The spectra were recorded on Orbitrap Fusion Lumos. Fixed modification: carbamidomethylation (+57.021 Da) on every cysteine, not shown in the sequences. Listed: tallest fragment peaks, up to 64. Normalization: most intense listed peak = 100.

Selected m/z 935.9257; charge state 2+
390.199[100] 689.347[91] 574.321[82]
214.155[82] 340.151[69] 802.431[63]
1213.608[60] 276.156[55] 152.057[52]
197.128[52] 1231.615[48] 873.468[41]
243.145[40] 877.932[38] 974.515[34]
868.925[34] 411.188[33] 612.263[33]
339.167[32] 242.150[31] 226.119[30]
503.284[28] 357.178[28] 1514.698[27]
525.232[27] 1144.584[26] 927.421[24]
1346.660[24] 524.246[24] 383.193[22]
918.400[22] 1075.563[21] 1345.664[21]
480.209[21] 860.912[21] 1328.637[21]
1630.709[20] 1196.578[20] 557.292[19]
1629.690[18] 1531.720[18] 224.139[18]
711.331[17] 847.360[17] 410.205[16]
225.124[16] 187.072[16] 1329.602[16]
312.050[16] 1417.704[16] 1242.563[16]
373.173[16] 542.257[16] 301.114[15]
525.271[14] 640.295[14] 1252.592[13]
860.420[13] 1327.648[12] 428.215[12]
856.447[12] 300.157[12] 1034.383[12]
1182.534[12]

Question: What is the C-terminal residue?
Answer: Glutamate [E].

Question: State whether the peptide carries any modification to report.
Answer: Yes. Present: phosphorylation on S7.

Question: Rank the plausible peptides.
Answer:
1. QLDANSS[Phospho]TTALDALNKE (0.95)

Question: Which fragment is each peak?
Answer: y3 (390.199), y6 (689.347), y5 (574.321), a2 (214.155), b3-17 (340.151), y7 (802.431), y2 (276.156), y12-98 (1231.615), y8 (873.468), int NK (243.145), y9 (974.515), b4-17 (411.188), b6-17 (612.263), b3-18 (339.167), b2 (242.150), y4 (503.284), b3 (357.178), b5-17 (525.232), y11-98 (1144.584), precursor-17(2+) (927.421), y13-98 13C (1346.660), b5-18 (524.246), y10 (1075.563), y13-98 (1345.664), y15 13C (1630.709), y5-17 (557.292), y15 (1629.690), y15-98 (1531.720), b2-18 (224.139), b4-18 (410.205), b2-17 (225.124), int DA (187.072), y12 (1329.602), y11 (1242.563), y3-17 (373.173), b5 (542.257), int DAN (301.114), b4 (428.215), y8-17 (856.447), int LDA (300.157)

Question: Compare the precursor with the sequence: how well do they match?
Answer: The theoretical value, m/z 935.9251, yields a relative error of +0.6 ppm.

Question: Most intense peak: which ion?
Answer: For m/z 390.199, the assignment is y3: the last 3 residues (NKE), charge 1+.

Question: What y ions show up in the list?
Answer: y2, y3, y4, y5, y6, y7, y8, y9, y10, y11, y12 and y15.